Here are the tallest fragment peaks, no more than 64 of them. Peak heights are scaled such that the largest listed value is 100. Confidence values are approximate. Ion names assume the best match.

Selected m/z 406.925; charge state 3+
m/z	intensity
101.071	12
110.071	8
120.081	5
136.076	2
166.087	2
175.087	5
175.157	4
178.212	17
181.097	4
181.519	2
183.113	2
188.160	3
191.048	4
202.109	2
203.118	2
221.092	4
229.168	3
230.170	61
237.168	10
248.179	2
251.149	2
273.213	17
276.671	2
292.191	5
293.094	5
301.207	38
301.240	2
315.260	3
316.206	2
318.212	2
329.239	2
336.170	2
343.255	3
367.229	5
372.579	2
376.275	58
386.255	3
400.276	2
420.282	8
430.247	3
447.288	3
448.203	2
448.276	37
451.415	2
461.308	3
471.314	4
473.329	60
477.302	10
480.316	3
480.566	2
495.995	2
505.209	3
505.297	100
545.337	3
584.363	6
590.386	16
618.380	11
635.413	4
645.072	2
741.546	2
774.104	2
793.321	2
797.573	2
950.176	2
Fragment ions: y1 at 376.275 | y2 at 473.329 | y2^2 at 237.168 | b1 at 301.207 | b2 at 448.276 | b3 at 505.297 | b4 at 618.380 | y3-17 at 584.363 | a1 at 273.213 | a2 at 420.282 | a3 at 477.302 | a4 at 590.386 | immonium Q at 101.071 | immonium F at 120.081 | tag ion at 230.170
Peptide matches:
1) (tmt)-AFGLQPK(tmt) (confidence 0.99)
Formula: C52[13C]8H97N11[15N]2O13; Explained intensity: 75%; Cleavages seen: 6 of 6; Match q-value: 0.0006; Neutral mass: 1217.753 Da

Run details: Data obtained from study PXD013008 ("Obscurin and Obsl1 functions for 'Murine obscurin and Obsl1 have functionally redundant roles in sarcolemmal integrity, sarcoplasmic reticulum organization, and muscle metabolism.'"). Sample: Mus musculus. The peptides come from proteins digested with trypsin. Instrument: LTQ Orbitrap Elite, HCD.